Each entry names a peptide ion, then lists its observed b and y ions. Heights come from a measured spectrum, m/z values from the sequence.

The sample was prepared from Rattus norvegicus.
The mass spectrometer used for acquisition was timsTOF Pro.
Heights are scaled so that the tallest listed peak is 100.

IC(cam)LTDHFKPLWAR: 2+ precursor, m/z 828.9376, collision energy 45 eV
(274.122 74) b2+
(387.206 41) b3+
(432.235 58) y3+
(603.281 32) b5+
(642.372 80) y5+
(740.340 100) b6+
(770.467 31) y6+
(887.408 60) b7+
(917.536 42) y7+
(1015.503 62) b8+
(1054.594 63) y8+
(1169.621 9) y9+
(1270.669 29) y10+

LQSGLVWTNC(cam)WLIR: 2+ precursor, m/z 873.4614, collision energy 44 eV
(242.150 23) b2+
(288.203 15) y2+
(329.182 21) b3+
(386.203 25) b4+
(401.287 37) y3+
(499.287 51) b5+
(587.366 20) y4+
(598.356 66) b6+
(747.397 43) y5+
(784.435 21) b7+
(861.440 38) y6+
(885.483 9) b8+
(962.488 100) y7+
(999.526 12) b9+
(1148.567 97) y8+
(1159.556 3) b10+
(1247.635 42) y9+
(1345.636 7) b11+
(1360.719 10) y10+
(1417.741 13) y11+
(1458.720 6) b12+
(1504.773 14) y12+
(1571.804 10) b13+

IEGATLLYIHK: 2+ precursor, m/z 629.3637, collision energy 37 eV
(243.134 44) b2+
(284.172 40) y2+
(300.155 48) b3+
(397.256 19) y3+
(472.240 32) b5+
(560.319 46) y4+
(585.324 5) b6+
(673.403 100) y5+
(786.487 34) y6+
(887.535 15) y7+
(958.572 12) y8+
(974.556 21) b9+
(1015.594 26) y9+
(1144.636 22) y10+

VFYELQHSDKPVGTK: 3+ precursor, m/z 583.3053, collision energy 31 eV
(247.144 18) b2+
(484.762 38) y9++
(501.303 23) y5+
(502.745 7) b8++
(548.791 19) y10++
(605.333 29) y11++
(629.398 27) y6+
(669.854 11) y12++
(744.425 23) y7+
(751.386 100) y13++
(824.920 43) y14++
(831.457 36) y8+
(968.516 9) y9+
(1004.484 20) b8+

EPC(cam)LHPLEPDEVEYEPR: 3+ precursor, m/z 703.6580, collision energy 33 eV
(396.698 47) y6++
(401.214 30) y3+
(564.278 62) y4+
(567.259 100) y9++
(693.320 70) y5+
(736.849 40) y12++
(792.389 35) y6+
(861.920 75) y14++
(921.431 19) y7+
(976.456 6) b8+
(990.462 42) y16++
(1036.458 50) y8+
(1133.511 44) y9+
(1188.535 38) b10+
(1317.578 20) b11+

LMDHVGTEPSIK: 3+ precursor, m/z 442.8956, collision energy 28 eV
(249.112 34) b4++
(327.157 100) b6++
(347.229 25) y3+
(444.282 82) y4+
(484.264 48) y9++
(490.729 46) b9++
(541.777 58) y10++
(573.324 31) y5+
(607.298 95) y11++
(653.308 46) b6+
(674.372 7) y6+
(731.393 35) y7+
(754.355 14) b7+
(830.462 26) y8+
(967.521 27) y9+
(1067.483 5) b10+

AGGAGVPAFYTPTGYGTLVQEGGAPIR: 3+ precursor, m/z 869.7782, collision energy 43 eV
(257.124 81) b4+
(314.146 58) b5+
(413.214 100) b6+
(414.222 24) y8++
(456.293 39) y4+
(581.304 40) b8+
(709.375 30) y14++
(808.426 68) y16++
(827.437 55) y8+
(891.436 54) b10+
(940.481 55) y18++
(1014.015 61) y19++
(1049.534 51) y20++
(1089.536 46) b12+
(1098.060 64) y21++
(1176.105 57) y23++

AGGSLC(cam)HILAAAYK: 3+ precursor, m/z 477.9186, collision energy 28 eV
(452.250 83) y4+
(523.287 77) y5+
(523.776 78) y9++
(580.318 93) y10++
(623.834 54) y11++
(636.372 55) y6+
(652.345 88) y12++
(680.856 100) y13++
(749.456 25) y7+
(796.377 40) b8+
(886.515 43) y8+
(909.461 23) b9+
(980.498 75) b10+
(1046.545 25) y9+
(1051.535 27) b11+

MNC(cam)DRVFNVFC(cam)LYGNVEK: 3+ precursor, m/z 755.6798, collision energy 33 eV
(375.224 27) y3+
(462.197 71) b7++
(489.267 7) y4+
(491.737 90) y8++
(519.218 60) b8++
(546.288 54) y5+
(565.271 43) y9++
(568.752 65) b9++
(642.287 100) b10++
(709.352 31) y6+
(776.318 39) b6+
(778.844 36) b12++
(822.436 16) y7+
(982.466 51) y8+
(1010.474 57) y16++
(1037.429 54) b8+
(1129.535 46) y9+
(1136.498 24) b9+

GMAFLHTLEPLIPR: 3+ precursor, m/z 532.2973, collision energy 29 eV
(272.172 62) y2+
(498.340 54) y4+
(538.317 94) y9++
(595.393 88) y5+
(668.393 72) y11++
(703.911 93) y12++
(724.435 50) y6+
(758.365 100) b7+
(837.519 51) y7+
(871.449 37) b8+
(938.567 58) y8+
(1000.492 57) b9+
(1075.626 51) y9+

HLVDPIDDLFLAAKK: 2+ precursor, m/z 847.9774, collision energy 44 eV
(251.150 45) b2+
(350.219 21) b3+
(465.246 100) b4+
(562.298 2) b5+
(675.382 18) b6+
(790.409 12) b7+
(790.519 11) y7+
(905.436 26) b8+
(1018.520 12) b9+
(1020.572 10) y9+
(1165.589 8) b10+
(1230.709 21) y11+
(1278.673 13) b11+
(1345.736 9) y12+
(1349.710 10) b12+
(1420.747 7) b13+
(1444.805 20) y13+